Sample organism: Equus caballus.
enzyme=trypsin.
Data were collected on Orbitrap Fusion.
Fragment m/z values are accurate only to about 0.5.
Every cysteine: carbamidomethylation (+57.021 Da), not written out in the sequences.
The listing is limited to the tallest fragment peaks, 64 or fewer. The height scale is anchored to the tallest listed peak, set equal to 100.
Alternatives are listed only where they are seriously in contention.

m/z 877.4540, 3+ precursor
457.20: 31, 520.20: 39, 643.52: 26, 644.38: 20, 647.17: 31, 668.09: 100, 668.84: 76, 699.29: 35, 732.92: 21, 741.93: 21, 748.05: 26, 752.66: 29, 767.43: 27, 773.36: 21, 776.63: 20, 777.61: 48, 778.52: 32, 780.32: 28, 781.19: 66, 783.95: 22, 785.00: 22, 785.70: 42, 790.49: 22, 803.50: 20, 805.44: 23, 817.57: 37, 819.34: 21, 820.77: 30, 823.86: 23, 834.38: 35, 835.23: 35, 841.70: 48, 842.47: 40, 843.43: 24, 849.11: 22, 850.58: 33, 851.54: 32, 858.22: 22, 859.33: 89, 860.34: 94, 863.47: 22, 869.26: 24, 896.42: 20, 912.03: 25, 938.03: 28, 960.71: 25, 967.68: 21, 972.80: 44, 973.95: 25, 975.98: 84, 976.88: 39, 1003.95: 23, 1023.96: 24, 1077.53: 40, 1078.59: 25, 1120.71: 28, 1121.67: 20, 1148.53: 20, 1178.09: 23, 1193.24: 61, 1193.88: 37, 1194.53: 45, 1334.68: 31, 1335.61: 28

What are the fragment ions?
850.58 = y7; 1077.53 = y9; 1148.53 = y10; 643.52 = y11++; 1003.95 = y19++; 1120.71 = y21++; 1178.09 = y22++; 785.70 = y22+++; 741.93 = b14++; 777.61 = b15++; 834.38 = b16++; 972.80 = b18++; 1193.24 = b22++; 732.92 = b14-H2O++; 1078.59 = y9 isotope

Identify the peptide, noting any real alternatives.
YLNSFSHVGAGIVHAINYVVQDAR
Certainty: 99%